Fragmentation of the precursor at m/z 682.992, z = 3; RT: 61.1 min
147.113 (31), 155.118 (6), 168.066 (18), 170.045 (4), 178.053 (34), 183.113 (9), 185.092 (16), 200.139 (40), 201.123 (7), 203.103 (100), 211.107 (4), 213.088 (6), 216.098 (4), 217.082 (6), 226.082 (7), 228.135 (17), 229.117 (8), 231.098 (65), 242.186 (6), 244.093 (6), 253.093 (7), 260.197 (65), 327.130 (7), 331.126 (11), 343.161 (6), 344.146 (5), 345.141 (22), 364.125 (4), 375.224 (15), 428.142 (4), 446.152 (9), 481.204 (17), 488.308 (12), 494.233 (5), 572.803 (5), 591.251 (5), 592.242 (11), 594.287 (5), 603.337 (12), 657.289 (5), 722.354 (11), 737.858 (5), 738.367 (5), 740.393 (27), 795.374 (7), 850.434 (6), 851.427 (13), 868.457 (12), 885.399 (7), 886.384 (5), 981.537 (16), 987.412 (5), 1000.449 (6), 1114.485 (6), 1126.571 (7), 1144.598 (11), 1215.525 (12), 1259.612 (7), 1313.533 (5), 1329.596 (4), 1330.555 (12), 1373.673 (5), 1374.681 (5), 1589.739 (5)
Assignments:
147.113  y1
260.197  y2
375.224  y3
488.308  y4
603.337  y5
740.393  y6
868.457  y7
981.537  y8
1144.598  y9
572.803  y9^2+
1373.673  y11
737.858  y12^2+
1589.739  y13
795.374  y13^2+
231.098  b2
345.141  b3
242.186  y2-18
850.434  y7-18
851.427  y7-17
213.088  b2-18
327.130  b3-18
203.103  a2
200.139  int. NL-28
201.123  int. LD-28
216.098  int. TN
217.082  int. DT
226.082  int. EN-18
228.135  int. NL
229.117  int. LD
244.093  int. EN
253.093  int. HD
331.126  int. DTN
343.161  int. NLD
344.146  int. DID
446.152  int. DTND
481.204  int. HDID
494.233  int. LQHD
738.367  y12^2+ isotope
1374.681  y11 isotope
Suggested sequence: TENLDTNDYLQHDIDLK [99%]
Formula: C87H135N23O34; Bond coverage: 14 of 16; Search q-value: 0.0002; Protein: Sushi domain-containing protein (DPMN_152131, A0A9D4J3L5); Position in protein: 193-209; Observed mass: 2045.954 Da; Residues whose order the peaks leave open: T1-E2, N7-D8

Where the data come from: Species sampled: Dreissena polymorpha. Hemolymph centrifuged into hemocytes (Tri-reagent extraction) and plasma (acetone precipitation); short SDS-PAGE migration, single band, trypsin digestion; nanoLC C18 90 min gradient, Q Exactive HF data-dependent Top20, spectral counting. Proteolysis: trypsin. Data were collected on Q Exactive HF.